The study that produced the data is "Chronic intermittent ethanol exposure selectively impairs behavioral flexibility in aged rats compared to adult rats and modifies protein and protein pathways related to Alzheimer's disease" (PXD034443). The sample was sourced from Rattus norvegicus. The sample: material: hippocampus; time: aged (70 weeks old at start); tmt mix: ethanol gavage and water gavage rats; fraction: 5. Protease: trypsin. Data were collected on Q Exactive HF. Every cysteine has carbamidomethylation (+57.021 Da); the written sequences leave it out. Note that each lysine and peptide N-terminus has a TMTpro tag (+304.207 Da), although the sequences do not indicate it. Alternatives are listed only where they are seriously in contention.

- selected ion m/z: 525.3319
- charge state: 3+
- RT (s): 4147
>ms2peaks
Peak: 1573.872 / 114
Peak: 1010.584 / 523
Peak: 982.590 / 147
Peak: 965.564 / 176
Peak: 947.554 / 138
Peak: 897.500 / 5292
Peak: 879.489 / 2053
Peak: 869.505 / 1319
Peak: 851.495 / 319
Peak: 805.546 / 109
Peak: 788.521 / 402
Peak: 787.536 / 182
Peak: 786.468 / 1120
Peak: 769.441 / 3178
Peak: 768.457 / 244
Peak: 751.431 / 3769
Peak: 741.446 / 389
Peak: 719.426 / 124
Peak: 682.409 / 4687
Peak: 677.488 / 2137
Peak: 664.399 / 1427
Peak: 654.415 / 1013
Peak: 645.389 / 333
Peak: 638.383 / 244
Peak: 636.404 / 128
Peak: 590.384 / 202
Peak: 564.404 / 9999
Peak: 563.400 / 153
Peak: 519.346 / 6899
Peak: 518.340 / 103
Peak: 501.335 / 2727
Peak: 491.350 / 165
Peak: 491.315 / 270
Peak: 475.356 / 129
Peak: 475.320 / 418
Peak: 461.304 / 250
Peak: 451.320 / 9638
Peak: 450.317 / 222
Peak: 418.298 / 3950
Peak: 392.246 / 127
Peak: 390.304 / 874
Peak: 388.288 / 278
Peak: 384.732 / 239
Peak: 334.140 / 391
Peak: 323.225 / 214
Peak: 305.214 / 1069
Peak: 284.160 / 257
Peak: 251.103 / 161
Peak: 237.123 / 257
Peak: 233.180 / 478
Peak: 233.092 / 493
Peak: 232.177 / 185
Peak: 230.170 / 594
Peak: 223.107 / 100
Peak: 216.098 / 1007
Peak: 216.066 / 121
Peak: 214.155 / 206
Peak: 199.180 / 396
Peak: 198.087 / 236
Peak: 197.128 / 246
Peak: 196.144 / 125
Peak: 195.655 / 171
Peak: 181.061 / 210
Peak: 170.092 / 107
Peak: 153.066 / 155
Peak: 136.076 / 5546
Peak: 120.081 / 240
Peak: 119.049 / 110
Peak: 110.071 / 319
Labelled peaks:
mz,ion
451.320,y1 +K
564.404,y2 +I
677.488,y3 +I
805.546,y4 +Q
418.298,b1 +I
519.346,b2 +T
682.409,b3 +Y
769.441,b4 +S
897.500,b5 +Q
1010.584,b6 +I
787.536,y4-H2O
788.521,y4-NH3
501.335,b2-H2O
664.399,b3-H2O
751.431,b4-H2O
879.489,b5-H2O
390.304,a1
491.350,a2
654.415,a3
741.446,a4
869.505,a5
982.590,a6
198.087,internal SQ-H2O
216.098,internal SQ
223.107,internal YS-CO
233.092,internal YS-H2O
251.103,internal YS
136.076,imm. Y
305.214,tag ion
Proposed sequence: ITYSQIIK, near certain
Molecular formula: C61[13C]14H126N12[15N]4O19; Calculated mass: 1572.9736 Da; Precursor error: +0.2 ppm; Protein: Rab proteins geranylgeranyltransferase component A 1 (Chm, P37727); Position in protein: 212-219; Protein's organism: Rattus norvegicus; Precursor neutral mass: 1572.974 Da